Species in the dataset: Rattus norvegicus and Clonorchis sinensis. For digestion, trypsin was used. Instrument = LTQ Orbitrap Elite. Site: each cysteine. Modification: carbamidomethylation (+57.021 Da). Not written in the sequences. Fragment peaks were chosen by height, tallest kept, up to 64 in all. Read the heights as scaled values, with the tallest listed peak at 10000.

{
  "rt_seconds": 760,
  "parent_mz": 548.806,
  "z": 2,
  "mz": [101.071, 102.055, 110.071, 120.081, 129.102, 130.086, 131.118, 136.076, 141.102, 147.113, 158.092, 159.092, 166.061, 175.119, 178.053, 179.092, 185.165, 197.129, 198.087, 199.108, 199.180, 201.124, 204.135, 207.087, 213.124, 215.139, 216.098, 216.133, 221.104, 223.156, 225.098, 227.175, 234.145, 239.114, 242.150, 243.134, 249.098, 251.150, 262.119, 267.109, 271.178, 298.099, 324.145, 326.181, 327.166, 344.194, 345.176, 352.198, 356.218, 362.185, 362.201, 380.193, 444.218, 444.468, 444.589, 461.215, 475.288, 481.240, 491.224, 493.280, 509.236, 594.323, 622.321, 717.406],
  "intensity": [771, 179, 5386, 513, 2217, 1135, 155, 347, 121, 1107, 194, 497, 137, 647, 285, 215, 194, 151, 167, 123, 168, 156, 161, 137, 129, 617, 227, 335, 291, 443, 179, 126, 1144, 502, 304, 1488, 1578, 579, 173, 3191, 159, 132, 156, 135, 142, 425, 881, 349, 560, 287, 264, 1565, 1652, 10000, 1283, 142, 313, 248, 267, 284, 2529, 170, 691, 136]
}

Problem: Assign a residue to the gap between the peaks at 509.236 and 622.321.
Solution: Between the peaks lies a gap of 113.085, matching leucine or isoleucine (L/I), for which the residue mass is 113.084.

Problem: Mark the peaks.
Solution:
- Q immonium, 101.071
- a1+, 102.055
- H immonium, 110.071
- y1-H2O+, 129.102
- y1-NH3+, 130.086
- y1+, 147.113
- QS-H2O internal, 198.087
- II-CO internal, 199.180
- LE-CO internal, 215.139
- QS internal, 216.098
- y2-H2O+, 216.133
- HL-CO internal, 223.156
- II internal, 227.175
- y2+, 234.145
- a2+, 239.114
- IQ internal, 242.150
- LE internal, 243.134
- b2-H2O+, 249.098
- HL internal, 251.150
- b2+, 267.109
- y3-H2O+, 344.194
- y3-NH3+, 345.176
- a3+, 352.198
- LEI internal, 356.218
- b3-H2O+, 362.185
- y3+, 362.201
- b3+, 380.193
- y4+, 475.288
- a4+, 481.240
- b4-H2O+, 491.224
- HLEI internal, 493.280
- b4+, 509.236
- a5+, 594.323
- b5+, 622.321

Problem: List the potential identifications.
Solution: [Acetyl]-SHLEIIQSK
Match confidence: confident

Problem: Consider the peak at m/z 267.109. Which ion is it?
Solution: Ion: b2+. m/z: 267.109. Corresponds to the first 2 residues (SH), charge 1+.

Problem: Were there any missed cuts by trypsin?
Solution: The peptide contains none.